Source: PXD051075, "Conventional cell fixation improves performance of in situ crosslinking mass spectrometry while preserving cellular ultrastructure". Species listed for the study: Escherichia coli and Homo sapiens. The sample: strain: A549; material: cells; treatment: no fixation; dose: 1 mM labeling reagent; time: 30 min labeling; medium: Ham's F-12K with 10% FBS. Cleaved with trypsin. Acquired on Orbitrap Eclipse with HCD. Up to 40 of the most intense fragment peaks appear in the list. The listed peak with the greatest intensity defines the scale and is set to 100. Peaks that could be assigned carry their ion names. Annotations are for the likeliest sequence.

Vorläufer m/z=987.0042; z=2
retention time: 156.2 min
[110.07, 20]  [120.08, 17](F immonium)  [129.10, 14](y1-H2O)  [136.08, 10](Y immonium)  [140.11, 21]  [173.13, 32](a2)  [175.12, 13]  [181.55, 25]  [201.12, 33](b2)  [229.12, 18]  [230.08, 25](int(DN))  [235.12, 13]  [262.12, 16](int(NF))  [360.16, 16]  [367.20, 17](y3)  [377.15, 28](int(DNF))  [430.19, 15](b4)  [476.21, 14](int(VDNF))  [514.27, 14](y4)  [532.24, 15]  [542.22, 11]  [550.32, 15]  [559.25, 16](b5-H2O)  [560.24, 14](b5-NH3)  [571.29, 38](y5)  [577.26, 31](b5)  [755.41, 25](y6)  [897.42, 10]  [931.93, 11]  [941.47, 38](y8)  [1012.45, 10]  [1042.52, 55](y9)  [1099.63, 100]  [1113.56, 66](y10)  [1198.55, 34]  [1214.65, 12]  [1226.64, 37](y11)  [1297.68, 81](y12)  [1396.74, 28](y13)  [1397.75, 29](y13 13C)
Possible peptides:
- TVDNFVALATGEK[Propionyl]GFGYK (prob. 0.90)
Calculated mass: 1971.9942 Da; Bonds covered: 12 of 17; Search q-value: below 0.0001; Source protein: Peptidyl-prolyl cis-trans isomerase B (PPIB, P23284); Protein's organism: Homo sapiens; Observed mass: 1971.994 Da